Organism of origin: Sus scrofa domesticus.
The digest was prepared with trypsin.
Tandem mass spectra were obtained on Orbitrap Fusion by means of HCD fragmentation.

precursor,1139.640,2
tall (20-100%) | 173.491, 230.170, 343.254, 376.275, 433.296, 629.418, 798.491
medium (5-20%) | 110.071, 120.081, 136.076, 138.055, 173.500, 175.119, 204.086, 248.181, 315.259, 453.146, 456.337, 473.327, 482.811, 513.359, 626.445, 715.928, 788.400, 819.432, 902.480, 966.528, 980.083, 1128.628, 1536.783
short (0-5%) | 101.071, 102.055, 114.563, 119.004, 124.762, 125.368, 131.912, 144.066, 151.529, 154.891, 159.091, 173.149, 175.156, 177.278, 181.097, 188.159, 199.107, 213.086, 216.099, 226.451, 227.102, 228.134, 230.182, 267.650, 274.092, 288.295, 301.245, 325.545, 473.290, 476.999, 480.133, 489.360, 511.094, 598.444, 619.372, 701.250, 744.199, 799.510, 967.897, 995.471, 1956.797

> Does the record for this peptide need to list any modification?
Yes, modified as follows: a TMT 6/10/11-plex tag on the N-terminus, carbamidomethylation on C9 and a TMT 6/10/11-plex tag on K18.

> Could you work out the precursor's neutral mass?
It is 2277.265 Da, since (m/z − 1.00728) × 2 gives that value.

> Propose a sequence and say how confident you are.
[TMT6plex]-ILGLGDLGC[Carbamidomethyl]YGMGIPVGK[TMT6plex] 99%

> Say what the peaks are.
immonium Y at 136.08, internal GLG at 228.13, intact tag at 230.17, a1+ at 315.26, b1+ at 343.25, y1+ at 376.28, y2+ at 433.30, b2+ at 456.34, b3+ at 513.36, a4+ at 598.44, b4+ at 626.45, y4+ at 629.42, b6+ at 798.49, b9+ at 1128.63, b13+ at 1536.78

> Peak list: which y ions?
y1, y2 and y4.

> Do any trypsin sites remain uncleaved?
No, none.

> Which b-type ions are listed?
b1, b2, b3, b4, b6, b9 and b13.

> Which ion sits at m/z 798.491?
m/z 798.491 is labelled b6+, which refers to the first 6 residues (ILGLGD), charge 1+.